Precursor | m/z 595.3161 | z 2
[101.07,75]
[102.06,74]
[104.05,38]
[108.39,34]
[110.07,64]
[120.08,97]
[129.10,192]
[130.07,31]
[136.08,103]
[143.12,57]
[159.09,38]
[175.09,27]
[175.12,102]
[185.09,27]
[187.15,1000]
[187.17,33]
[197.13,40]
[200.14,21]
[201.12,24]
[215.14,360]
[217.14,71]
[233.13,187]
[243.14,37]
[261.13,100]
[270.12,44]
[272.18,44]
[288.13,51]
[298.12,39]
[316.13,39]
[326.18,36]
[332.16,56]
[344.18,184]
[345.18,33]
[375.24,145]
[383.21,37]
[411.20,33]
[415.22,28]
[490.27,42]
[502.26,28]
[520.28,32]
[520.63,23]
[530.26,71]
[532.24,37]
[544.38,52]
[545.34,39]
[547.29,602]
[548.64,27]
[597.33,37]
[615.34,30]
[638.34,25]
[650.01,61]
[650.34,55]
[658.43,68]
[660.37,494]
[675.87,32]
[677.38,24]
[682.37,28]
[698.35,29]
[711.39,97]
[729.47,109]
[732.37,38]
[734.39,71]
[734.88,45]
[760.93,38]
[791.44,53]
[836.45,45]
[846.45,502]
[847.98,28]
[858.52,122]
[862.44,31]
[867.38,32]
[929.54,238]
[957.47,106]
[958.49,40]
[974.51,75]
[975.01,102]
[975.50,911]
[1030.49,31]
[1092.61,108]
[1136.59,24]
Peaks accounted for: 175.12 = y1 +R | 375.24 = y3 +SL | 490.27 = y4 +D | 547.29 = y5 +G | 660.37 = y6 +L | 846.45 = y7 +W | 975.50 = y8 +E | 215.14 = b2 +TI | 344.18 = b3 +E | 530.26 = b4 +W | 415.22 = y7-NH3(2+) | 197.13 = b2-H2O | 187.15 = a2 | 201.12 = int(SL) | 243.14 = int(IE) | 288.13 = int(EW-CO) | 298.12 = int(EW-H2O) | 316.13 = int(EW) | 102.06 = immonium E | 159.09 = immonium W
Shortlist:
1) TIEWLGDSLR [very high]
Modifications: none
Precursor mass error: +3.2 ppm
Matched intensity: 58%
Bond coverage: 7 of 9
Protein: Methylthioribose-1-phosphate isomerase (mtnA, A0A8S0X6P2)
Residues: 3-12
Precursor neutral mass: 1188.618 Da

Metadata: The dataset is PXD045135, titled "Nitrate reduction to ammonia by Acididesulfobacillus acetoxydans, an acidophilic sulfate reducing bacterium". Source organism: Acididesulfobacillus acetoxydans. Conditions of this sample: strain: DSM 29876; material: cells; medium: anoxic basal medium with glycerol and yeast extract; time: mid-exponential phase; treatment: sulfate as electron acceptor (20 mM sulfate). The proteins had been digested by trypsin. Acquisition: HCD on Orbitrap Exploris 480.